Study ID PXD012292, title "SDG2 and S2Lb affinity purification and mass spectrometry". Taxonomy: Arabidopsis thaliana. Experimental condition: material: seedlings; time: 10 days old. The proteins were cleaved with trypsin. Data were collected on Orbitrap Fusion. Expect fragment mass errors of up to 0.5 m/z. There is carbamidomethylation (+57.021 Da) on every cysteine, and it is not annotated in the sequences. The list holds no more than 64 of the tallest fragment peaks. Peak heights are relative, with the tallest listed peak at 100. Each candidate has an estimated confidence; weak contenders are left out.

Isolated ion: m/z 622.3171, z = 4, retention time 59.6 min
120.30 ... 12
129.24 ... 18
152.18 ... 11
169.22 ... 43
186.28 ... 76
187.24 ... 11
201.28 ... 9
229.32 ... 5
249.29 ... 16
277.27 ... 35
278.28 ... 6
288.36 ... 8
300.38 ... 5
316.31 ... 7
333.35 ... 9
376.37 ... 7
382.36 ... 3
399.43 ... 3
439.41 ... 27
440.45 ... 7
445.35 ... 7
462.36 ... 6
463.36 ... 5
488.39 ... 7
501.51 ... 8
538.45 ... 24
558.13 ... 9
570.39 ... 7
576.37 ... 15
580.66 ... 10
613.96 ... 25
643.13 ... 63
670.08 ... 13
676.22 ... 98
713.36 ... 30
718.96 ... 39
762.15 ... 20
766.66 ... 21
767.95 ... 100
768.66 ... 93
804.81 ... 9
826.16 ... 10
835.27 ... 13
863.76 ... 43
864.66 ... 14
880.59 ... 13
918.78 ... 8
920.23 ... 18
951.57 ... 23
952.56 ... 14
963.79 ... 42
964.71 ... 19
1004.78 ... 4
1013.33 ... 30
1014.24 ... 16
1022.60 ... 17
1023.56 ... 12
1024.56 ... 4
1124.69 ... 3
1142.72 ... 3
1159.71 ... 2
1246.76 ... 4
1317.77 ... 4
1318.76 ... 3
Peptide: GQFEVSLGHTIASHAADNLVYTR
Reliability: 0.99
Next best: none
Mods: none | Formula: C109H168N32O35 | Monoisotopic mass: 2485.2350 Da | Mass error: +1.7 ppm | Explained intensity: 67% | Bonds covered: 17 of 22 | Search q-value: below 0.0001 | Neutral mass: 2485.239 Da
Peak identities:
mz,ion
120.30,imm F
169.22,b2-NH3
186.28,b2
316.31,b3-NH3
333.35,b3
439.41,y3
440.45,y3 isotope
445.35,b4-NH3
462.36,b4
538.45,y4
576.37,y16^3+ or b11-H2O^2+
580.66,y10^2+
613.96,y17^3+
643.13,y18^3+
718.96,y20^3+
766.66,y14^2+
767.95,y21^3+
768.66,b15^2+
826.16,y15-H2O^2+
835.27,y15^2+
863.76,y16^2+
880.59,y7
918.78,b18^2+
920.23,y17^2+
951.57,y8
952.56,y8 isotope
963.79,y18^2+
1013.33,y19^2+
1022.60,y9
1023.56,y9 isotope
1159.71,y10
1246.76,y11
1317.77,y12
1318.76,y12 isotope